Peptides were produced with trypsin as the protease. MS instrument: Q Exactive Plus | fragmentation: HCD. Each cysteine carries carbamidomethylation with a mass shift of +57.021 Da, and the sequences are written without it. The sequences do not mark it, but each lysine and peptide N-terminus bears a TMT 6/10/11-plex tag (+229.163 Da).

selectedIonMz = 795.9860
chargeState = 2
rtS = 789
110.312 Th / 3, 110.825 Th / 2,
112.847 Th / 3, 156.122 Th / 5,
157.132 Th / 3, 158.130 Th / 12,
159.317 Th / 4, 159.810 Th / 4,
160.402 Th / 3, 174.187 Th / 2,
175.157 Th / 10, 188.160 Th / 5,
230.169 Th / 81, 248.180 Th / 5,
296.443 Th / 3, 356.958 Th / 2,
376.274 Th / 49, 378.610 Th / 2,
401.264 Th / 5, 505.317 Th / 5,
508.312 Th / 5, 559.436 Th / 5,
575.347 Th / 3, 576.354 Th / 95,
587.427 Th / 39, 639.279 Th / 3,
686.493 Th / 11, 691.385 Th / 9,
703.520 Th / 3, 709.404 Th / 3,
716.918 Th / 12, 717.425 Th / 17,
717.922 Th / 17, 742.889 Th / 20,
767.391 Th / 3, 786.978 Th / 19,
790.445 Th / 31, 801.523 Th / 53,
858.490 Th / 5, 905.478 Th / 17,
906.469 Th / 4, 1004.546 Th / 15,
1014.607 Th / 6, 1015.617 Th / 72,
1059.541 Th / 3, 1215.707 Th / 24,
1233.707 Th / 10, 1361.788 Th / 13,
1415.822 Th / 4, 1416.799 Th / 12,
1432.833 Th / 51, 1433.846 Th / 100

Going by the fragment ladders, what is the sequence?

A neutral mass of 1589.957 Da follows from the precursor at m/z 795.9860 with charge 2+.

The y series goes from the C-terminus, and its starting value is water plus a proton (19.018):
y1 376.274: +357.256 = K(+229.16)
y2 505.317: +129.043 = E
y3 576.354: +71.037 = A
y4 691.385: +115.031 = D
y5 790.445: +99.060 = V
y6 905.478: +115.033 = D
y7 1004.546: +99.068 = V
Delta mass, final y ion to intact peptide (MH+): 586.42 = K(+229.16) with the terminal +229.16

b ions, from the N-terminus, starting at a proton (1.007):
b1 587.427: +586.420 = K(+229.16) with the terminal +229.16
b2 686.493: +99.066 = V
b3 801.523: +115.030 = D
b5 1015.617: +214.094 = a gap, perhaps D + V
b7 1215.707: +200.090 = a gap, perhaps A + E
From the last b ion to the whole peptide (MH+, less water): 357.25 = K(+229.16)

Peptide: KVDVDAEK | calculated mass: 1589.960 Da.

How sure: 99%
Peak labels:
mz,ion
576.354,y3
230.169,intact tag
1015.617,b5
801.523,b3
376.274,y1
587.427,b1
790.445,y5
1215.707,b7
786.978,prec-H2O++
905.478,y6
1004.546,y7
686.493,b2
691.385,y4
505.317,y2
559.436,a1
508.312,b5++